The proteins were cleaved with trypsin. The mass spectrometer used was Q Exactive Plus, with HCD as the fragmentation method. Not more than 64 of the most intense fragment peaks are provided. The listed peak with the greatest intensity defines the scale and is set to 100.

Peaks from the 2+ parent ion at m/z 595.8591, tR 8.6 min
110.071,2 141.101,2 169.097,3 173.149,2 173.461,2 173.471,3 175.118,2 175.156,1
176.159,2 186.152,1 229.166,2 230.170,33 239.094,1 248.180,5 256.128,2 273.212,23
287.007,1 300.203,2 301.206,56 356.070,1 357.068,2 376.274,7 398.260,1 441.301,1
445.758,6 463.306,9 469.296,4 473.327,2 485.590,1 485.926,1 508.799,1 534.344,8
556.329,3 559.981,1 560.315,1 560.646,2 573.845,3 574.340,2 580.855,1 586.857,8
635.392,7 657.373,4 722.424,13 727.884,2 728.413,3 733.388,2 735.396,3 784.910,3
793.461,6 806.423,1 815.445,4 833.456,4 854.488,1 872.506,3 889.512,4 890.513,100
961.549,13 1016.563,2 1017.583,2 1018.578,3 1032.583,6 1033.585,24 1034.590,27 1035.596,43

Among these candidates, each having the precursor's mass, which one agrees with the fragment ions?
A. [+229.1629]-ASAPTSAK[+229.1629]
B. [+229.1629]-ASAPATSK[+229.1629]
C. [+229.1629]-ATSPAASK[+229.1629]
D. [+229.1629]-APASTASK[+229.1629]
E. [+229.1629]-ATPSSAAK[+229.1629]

Chosen: D ([+229.1629]-APASTASK[+229.1629]). The b and y ions that match come to 9 for A, 9 for B, 9 for C, 15 for D and 5 for E.

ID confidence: high
Peak annotations: 141.101 (int(PA-CO)); 169.097 (int(PA)); 230.170 (intact tag); 256.128 (int(PAS)); 273.212 (a1); 301.206 (b1); 376.274 (y1); 398.260 (b2); 441.301 (a3); 445.758 (y7++); 463.306 (y2); 469.296 (b3); 534.344 (y3); 556.329 (b4); 586.857 (precursor-H2O++); 635.392 (y4); 657.373 (b5); 722.424 (y5); 728.413 (b6); 793.461 (y6); 815.445 (b7); 872.506 (y7-H2O); 890.513 (y7)